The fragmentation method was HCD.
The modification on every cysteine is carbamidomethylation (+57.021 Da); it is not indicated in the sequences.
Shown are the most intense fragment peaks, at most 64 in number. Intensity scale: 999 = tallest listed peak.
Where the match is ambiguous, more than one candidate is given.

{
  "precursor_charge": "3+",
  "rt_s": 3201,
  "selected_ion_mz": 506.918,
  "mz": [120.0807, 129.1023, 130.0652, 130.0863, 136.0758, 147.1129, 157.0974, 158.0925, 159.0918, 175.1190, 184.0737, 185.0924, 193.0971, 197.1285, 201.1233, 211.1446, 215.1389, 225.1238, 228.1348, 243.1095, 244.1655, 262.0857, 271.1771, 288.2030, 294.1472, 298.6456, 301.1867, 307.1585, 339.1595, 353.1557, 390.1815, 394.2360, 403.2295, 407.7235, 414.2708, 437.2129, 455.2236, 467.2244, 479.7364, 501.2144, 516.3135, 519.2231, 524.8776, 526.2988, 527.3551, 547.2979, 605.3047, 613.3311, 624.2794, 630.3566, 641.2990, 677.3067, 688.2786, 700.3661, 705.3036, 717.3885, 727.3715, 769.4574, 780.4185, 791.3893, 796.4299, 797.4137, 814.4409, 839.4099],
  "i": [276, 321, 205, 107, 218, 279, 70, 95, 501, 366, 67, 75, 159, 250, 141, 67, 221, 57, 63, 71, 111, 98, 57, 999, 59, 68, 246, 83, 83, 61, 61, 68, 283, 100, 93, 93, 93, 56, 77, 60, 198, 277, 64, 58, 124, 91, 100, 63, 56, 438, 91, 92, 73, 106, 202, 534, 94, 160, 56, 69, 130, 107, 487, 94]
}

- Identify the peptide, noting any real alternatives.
  M[+15.9949]NKEWPSNLDLR
Certainty: firm, 99%
Also possible: none in contention

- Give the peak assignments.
  175.1190 y1 | 288.2030 y2 | 403.2295 y3 | 516.3135 y4 | 630.3566 y5 | 717.3885 y6 | 814.4409 y7 | 407.7235 y7++ | 262.0857 b2 | 390.1815 b3 | 519.2231 b4 | 705.3036 b5 | 353.1557 b5++ | 158.0925 y1-NH3 | 271.1771 y2-NH3 | 613.3311 y5-NH3 | 700.3661 y6-NH3 | 796.4299 y7-H2O | 797.4137 y7-NH3 | 455.2236 b4-CH4SO | 501.2144 b4-H2O | 688.2786 b5-NH3 | 677.3067 a5 | 157.0974 PS-CO internal | 185.0924 PS internal | 228.1348 NL internal | 159.0918 imm. W

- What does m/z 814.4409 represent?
  The peak at m/z 814.4409 is y7: the last 7 residues (PSNLDLR), charge 1+.